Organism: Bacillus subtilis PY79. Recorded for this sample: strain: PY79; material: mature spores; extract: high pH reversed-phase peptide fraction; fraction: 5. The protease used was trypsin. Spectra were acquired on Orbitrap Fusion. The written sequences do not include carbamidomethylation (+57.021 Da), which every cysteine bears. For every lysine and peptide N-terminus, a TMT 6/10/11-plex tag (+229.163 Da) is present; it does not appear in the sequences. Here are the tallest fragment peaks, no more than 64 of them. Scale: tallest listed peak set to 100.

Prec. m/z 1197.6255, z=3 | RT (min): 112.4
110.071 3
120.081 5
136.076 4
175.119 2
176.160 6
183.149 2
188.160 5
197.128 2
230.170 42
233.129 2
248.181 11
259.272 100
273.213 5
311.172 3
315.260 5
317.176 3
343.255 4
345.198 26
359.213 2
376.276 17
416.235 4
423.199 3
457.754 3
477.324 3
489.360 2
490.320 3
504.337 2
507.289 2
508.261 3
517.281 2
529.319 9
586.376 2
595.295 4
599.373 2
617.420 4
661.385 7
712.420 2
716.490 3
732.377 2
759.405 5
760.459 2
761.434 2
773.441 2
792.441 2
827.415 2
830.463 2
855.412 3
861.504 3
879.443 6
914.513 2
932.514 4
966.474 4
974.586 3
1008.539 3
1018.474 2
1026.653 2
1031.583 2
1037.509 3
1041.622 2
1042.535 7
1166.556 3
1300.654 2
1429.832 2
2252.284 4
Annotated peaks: 376.28: y1; 490.32: y2; 661.39: y4; 760.46: y5; 861.50: y6; 974.59: y7; 1429.83: y11; 345.20: b1; 508.26: b2; 595.30: b3; 855.41: b5; 1018.47: b6; 1300.65: b18-NH3++; 827.42: a5; 586.38: internal DLK; 136.08: immonium Y; 230.17: cleaved tag
Leading candidate: N[Deamidated]YSPYYNTIDDLKDQIVDLTVGNNK (0.99)
Calculated monoisotopic mass: 3589.8760 Da
Precursor error: -5.9 ppm
Explained intensity: 33%
Backbone bonds with an ion: 12 of 24
Measured neutral mass: 3589.855 Da
Residues the ladder does not order: P4-Y5, N7-D14, Q15-D18, G22-N23